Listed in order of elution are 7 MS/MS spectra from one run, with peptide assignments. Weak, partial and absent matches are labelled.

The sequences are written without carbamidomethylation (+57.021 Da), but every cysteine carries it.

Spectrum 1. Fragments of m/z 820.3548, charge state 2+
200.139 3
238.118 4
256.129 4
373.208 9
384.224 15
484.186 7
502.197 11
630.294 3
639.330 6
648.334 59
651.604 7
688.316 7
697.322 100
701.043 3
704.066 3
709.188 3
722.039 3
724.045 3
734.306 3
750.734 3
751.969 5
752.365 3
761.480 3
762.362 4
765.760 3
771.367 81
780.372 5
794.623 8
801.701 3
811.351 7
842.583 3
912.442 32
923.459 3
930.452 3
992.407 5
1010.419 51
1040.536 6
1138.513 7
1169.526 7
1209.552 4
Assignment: MDPSAKPSASQS[Phospho]PEK
Reliability: weak
Runners-up: MDPSAKPSAS[Phospho]QSPEK (very weak); MDPSAKPS[Phospho]ASQSPEK (very weak)
Species: Homo sapiens
Observed mass: 1638.695 Da
Ions assigned, taking the likeliest candidate:
y13(2+) 697.322
precursor-H3PO4(2+) 771.367
y13-H3PO4(2+) 648.334
y9 1010.419
y9-H3PO4 912.442
internal-PSAK 384.224
b5 502.197
y3 373.208
y13-H2O(2+) 688.316
y10 1138.513
b12-H3PO4 1169.526
precursor-H2O(2+) 811.351
b5-H2O 484.186
y10-H3PO4 1040.536
y9-H2O 992.407
internal-PSA 256.129
internal-PSA-H2O 238.118
y11 1209.552
b6 630.294
internal-AK 200.139

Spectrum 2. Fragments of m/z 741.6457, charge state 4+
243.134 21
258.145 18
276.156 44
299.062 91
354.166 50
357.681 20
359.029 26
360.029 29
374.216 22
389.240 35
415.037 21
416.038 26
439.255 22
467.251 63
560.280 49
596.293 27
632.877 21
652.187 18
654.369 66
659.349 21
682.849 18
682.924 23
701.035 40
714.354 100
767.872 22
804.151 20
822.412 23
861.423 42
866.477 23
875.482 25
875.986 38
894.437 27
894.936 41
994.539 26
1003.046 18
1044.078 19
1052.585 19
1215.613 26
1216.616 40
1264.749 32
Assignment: RKVEVVSPATPVPSETAPASVFPQN[Deamidated]GAAR
Reliability: weak
Observed mass: 2962.554 Da
Ions assigned:
y7 714.354
y8 861.423
y12 1215.613
b17-NH3(2+) 866.477
y4 374.216
y7(2+) 357.681

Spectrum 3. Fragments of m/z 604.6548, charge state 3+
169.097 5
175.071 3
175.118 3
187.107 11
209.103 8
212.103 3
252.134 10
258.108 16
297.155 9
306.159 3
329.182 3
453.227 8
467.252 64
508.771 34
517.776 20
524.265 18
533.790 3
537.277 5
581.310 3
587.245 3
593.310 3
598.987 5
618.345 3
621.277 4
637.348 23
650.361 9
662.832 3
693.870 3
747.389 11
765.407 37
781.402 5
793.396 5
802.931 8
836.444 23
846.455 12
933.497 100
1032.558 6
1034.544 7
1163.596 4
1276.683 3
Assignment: ALGEYLERERSSFPR isolated at M+2
Reliability: weak
Observed mass: 1810.943 Da (M+2 peak)
Ions assigned:
y8-H2O(2+) 508.771
y8(2+) 517.776
y5(2+) 297.155
y8 1034.544
y9 1163.596
y1 175.118
y10 1276.683
y5 593.310

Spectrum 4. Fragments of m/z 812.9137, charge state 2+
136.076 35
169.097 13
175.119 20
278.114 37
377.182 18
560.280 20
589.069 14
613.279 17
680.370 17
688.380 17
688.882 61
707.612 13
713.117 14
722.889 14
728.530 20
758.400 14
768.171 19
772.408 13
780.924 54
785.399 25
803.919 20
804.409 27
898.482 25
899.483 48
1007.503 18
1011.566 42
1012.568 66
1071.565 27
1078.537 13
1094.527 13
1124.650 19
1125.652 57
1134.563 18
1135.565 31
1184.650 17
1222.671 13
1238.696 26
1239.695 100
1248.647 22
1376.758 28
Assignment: M[Oxidation]THNLLLNYGLYR isolated at M+1
Reliability: moderate
Runners-up: M[Oxidation]THN[Deamidated]LLLNYGLYR (very weak)
Observed mass: 1623.813 Da (M+1 peak)
Ions assigned, taking the likeliest candidate:
y10 iso1 1239.695
y8 iso1 1012.568
y11(2+) iso1 688.882
y9 iso1 1125.652
y7 iso1 899.483
y8 1011.566
immonium Y 136.076
y10 1238.696
y7 898.482
y6 785.399
y1 175.119
y9 1124.650
y11(2+) 688.380
b5 613.279
b11-CH4SO 1222.671

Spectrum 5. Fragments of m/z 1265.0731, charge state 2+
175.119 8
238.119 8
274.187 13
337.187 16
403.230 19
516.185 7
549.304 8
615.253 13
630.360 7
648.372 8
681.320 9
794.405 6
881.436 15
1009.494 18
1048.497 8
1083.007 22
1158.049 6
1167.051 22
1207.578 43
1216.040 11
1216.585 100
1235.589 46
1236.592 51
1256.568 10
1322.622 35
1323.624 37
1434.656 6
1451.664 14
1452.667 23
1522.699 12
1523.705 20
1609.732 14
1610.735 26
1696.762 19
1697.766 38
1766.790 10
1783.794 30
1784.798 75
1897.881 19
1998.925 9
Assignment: VPAS[Phospho]PTLSSSAESPEGASLYDEVR
Reliability: strong
Chemical formula: C104H166N27O44P
Error: -0.1 ppm
Species: Homo sapiens
Observed mass: 2528.132 Da
Ions assigned:
y11 iso1 1236.592
y11 1235.589
y12 iso1 1323.624
y12 1322.622
y17 1783.794
y15 iso1 1610.735
y13 iso1 1452.667
y14 iso1 1523.705
y3 403.230
y16 1696.762
y9 1009.494
b4-H3PO4 337.187
y7 881.436
y13 1451.664
y15 1609.732
y2 274.187
b6-H2O 615.253
y14 1522.699
precursor-NH3(2+) 1256.568
y5 681.320
y1 175.119
b7-H3PO4 648.372
y6 794.405

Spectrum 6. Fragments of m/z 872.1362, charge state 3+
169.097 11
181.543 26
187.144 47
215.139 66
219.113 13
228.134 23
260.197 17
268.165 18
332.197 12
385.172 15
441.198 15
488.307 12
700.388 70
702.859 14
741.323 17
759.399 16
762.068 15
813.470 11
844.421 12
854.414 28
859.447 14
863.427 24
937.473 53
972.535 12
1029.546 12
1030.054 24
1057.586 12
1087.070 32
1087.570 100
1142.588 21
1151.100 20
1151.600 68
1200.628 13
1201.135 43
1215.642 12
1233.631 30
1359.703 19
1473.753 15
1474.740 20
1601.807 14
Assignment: TLVQNN[Deamidated]CLTRPNIYLIPDIDLK
Reliability: weak
Runners-up: TLVQN[Deamidated]NCLTRPNIYLIPDIDLK (very weak)
Species: Homo sapiens
Observed mass: 2613.387 Da
Ions assigned, taking the likeliest candidate:
y6 700.388
b2 215.139
a2 187.144
y18(2+) 1087.070
y17(2+) 1030.054
y19-NH3(2+) 1142.588
y19(2+) 1151.100
y2 260.197
internal-PDID 441.198
y20(2+) 1200.628
y16(2+) 972.535
y4 488.307
y7 813.470

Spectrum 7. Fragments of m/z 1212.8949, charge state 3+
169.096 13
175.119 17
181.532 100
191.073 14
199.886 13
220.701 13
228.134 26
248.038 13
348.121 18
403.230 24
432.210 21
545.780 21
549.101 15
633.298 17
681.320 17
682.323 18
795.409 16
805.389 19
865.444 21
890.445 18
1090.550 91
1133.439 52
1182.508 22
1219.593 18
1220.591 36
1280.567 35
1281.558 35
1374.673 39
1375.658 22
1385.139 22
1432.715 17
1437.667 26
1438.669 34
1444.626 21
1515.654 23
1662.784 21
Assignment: FFLYGDHDGEVYATGGEVQIAM[Oxidation]EPQALYDEVR isolated at M+1
Reliability: strong
Chemical formula: C163H235N39O54S
Species: Homo sapiens
Observed mass: 3635.663 Da (M+1 peak)
Ions assigned:
y9 1090.550
y10 iso1 1220.591
b11 1280.567
y26-NH3(2+) 1438.669
y12 1437.667
y3 403.230
y7 865.444
y9(2+) 545.780
y5 iso1 682.323
y10 1219.593
internal-AM[Oxidation]E 348.121
y5 681.320
y1 175.119

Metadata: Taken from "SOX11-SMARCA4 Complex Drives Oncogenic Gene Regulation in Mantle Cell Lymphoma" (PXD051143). The sample was prepared from Homo sapiens. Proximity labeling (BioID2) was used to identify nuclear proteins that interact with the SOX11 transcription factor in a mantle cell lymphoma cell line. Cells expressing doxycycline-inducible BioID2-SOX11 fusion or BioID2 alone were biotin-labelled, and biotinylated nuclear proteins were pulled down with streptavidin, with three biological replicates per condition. Recorded for this sample: strain: JVM2; material: nuclear protein extract; genotype: BioID2-SOX11 fusion; treatment: doxycycline 0.1 ug/mL and biotin 50 uM; time: 24 h; extract: streptavidin pull-down of biotinylated proteins. The digesting enzyme was trypsin. Spectra from Orbitrap Fusion Lumos, fragmentation method HCD.